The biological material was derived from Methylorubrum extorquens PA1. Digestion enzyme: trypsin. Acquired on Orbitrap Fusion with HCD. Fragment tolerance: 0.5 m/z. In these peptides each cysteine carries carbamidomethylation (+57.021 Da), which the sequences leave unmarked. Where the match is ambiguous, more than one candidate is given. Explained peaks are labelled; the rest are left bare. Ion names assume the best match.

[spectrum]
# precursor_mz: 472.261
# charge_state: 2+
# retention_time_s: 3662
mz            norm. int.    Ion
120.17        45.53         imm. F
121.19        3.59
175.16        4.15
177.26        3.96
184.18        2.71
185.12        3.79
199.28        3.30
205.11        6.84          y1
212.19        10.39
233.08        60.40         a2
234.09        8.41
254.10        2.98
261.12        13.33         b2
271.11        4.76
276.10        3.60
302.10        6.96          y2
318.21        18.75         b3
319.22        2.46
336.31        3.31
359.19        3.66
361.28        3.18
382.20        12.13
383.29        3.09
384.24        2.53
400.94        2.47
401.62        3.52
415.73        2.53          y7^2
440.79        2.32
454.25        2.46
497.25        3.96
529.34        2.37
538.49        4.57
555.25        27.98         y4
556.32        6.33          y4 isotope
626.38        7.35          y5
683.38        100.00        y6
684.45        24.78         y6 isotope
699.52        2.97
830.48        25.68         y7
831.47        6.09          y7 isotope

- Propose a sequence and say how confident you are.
  IFGAPRPW (confidence 99%)